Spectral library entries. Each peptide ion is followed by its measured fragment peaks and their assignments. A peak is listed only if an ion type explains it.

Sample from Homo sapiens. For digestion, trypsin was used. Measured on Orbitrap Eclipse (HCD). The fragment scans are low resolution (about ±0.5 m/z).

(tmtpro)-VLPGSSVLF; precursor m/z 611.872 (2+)
[279.17,138] y2
[376.39,33] a1
[404.34,212] b1
[489.47,37] a2
[517.48,999] b2
[518.41,77] b2 M+1
[671.60,75] b4
[740.52,103] b5-H2O
[758.52,103] b5
[817.68,49] a6
[827.61,576] b6-H2O
[828.48,55] b6-H2O M+1
[845.62,510] b6
[846.58,53] b6 M+1
[916.71,56] a7
[926.66,97] b7-H2O
[927.62,12] b7-H2O M+1
[944.74,215] b7
[945.56,25] b7 M+1
[1057.64,32] b8
How sure: 99%

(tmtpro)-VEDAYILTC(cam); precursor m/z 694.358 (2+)
[262.12,90] y2-H2O
[280.06,459] y2
[375.32,59] y3-H2O
[376.15,18] y3-H2O M+1
[393.29,58] y3
[404.44,114] b1
[533.28,58] b2
[648.46,261] b3
[649.30,32] b3 M+1
[685.52,44] parent-H2O++
[719.50,704] b4
[720.54,60] b4 M+1
[854.65,173] a5
[864.44,47] b5-H2O
[882.54,999] b5
[883.47,203] b5 M+1
[995.69,303] b6
[996.58,70] b6 M+1
[1108.81,105] b7
How sure: 99%

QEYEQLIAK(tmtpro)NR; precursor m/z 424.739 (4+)
[230.16,180] a2
[240.13,283] b2-H2O
[258.14,302] b2
[289.20,81] y2
[361.27,146] y3++
[403.26,145] b3-H2O
[404.18,150] b3-NH3
[405.13,35] b3-NH3 M+1
[421.24,364] b3
[422.24,45] b3 M+1
[453.37,999] y5++
[509.87,247] y6++
[532.28,203] b4-H2O
[550.28,137] b4
[678.36,81] b5
[792.50,28] y4
How sure: 99%